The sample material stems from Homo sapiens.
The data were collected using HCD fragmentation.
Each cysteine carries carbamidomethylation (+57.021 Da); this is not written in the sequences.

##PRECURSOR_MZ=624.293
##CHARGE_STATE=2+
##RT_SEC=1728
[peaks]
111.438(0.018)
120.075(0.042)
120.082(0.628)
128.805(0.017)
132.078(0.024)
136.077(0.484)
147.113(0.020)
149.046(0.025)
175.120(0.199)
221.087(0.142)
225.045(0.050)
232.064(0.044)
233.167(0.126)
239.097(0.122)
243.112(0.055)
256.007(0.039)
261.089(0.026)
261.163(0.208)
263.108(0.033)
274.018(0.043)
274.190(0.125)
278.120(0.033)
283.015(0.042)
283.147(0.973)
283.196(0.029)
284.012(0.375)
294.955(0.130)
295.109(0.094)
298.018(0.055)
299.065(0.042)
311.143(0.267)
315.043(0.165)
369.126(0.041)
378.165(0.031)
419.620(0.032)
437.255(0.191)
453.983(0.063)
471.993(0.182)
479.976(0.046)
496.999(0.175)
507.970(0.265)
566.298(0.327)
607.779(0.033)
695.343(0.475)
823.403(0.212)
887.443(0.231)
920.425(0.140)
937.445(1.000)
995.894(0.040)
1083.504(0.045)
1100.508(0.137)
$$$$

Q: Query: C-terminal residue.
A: R = arginine.

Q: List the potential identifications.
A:
- FYNQEEYVR | very high

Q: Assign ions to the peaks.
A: 175.12 y1; 274.19 y2; 437.26 y3; 566.30 y4; 695.34 y5; 823.40 y6; 937.45 y7; 1100.51 y8; 311.14 b2; 920.43 y7-17; 283.15 a2; 243.11 NQ internal; 120.08 imm(F); 136.08 imm(Y)

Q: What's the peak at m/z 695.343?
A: mz=695.343; ion=y5; description=the last 5 residues (EEYVR), charge 1+

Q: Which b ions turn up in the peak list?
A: b2.

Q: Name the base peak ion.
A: The signal at m/z 937.445 corresponds to y7, namely the last 7 residues (NQEEYVR), charge 1+.